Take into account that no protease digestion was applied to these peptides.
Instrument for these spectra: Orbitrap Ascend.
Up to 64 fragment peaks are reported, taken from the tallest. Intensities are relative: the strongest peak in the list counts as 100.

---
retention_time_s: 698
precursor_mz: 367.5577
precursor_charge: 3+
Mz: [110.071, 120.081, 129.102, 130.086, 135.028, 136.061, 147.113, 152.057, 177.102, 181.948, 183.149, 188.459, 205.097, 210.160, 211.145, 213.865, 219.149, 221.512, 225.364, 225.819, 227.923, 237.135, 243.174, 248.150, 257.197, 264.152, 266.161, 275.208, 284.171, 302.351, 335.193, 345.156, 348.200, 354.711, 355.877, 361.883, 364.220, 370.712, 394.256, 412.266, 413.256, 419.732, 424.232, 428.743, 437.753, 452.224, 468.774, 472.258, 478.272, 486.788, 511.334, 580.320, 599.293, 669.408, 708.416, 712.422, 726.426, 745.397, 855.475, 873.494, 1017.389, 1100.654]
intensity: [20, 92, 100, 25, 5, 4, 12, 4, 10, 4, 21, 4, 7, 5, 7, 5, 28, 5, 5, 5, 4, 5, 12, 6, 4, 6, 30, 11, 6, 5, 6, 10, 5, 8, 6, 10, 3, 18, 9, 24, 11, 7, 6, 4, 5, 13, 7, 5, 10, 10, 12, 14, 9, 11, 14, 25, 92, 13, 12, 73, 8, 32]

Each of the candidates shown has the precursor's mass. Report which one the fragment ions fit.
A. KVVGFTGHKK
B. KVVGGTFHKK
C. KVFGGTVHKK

C

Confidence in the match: very high, 99%
What each peak is:
Imm-H: 110.071
Imm-F: 120.081
y1-H2O: 129.102
y1-NH3: 130.086
y1: 147.113
internal-FG-CO: 177.102
internal-FG: 205.097
b2-H2O: 210.160
b2-NH3: 211.145
internal-VH: 237.135
y2-H2O: 257.197
internal-HK: 266.161
y2: 275.208
y7-H2O++: 354.711
prec-NH3+++: 361.883
y3-H2O: 394.256
y3: 412.266
y8-NH3++: 428.743
b9-H2O++: 468.774
b5-NH3: 472.258
y9-NH3++: 478.272
y9++: 486.788
y4: 511.334
y6: 669.408
y7-H2O: 708.416
y7: 726.426
y8-H2O: 855.475
y8: 873.494
prec: 1100.654